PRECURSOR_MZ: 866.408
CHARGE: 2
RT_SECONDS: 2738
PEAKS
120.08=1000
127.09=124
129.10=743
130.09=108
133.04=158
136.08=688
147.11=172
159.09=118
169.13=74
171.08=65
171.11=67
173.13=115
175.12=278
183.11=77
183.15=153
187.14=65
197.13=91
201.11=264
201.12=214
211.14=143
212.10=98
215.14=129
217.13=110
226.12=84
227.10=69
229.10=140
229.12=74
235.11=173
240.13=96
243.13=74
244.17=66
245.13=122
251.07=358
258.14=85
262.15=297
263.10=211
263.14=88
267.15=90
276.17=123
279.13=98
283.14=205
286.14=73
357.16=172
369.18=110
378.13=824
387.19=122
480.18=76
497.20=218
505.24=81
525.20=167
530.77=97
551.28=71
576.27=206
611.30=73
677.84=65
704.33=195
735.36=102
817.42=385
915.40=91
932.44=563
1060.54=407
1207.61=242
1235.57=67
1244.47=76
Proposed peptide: FDDFFKDLQANESR - 0.90
Calculated monoisotopic mass: 1730.7900 Da
Explained intensity: 50%
Cleavages seen: 11 of 13
Neutral mass: 1730.801 Da
Residues the ladder does not order: F1-D2, N11-E12
Peak assignments:
120.08 imm F
378.13 b_3
932.44 y_8
1060.54 y_9
817.42 y_7
262.15 y_2
175.12 y_1
1207.61 y_10
497.20 a_4
201.12 int. DL-CO
263.10 b_2
576.27 y_5
704.33 y_6
235.11 a_2
525.20 b_4
276.17 int. FK
735.36 y_12++
530.77 y_9++
915.40 b_7
505.24 y_4
229.12 int. DL
677.84 y_11++

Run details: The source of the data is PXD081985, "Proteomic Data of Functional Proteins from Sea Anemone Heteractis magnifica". Sample conditions: organism: Heteractis magnifica; material: tentacle tissue. Enzyme: trypsin. Peptides were fragmented with HCD and the spectra were recorded on Q Exactive.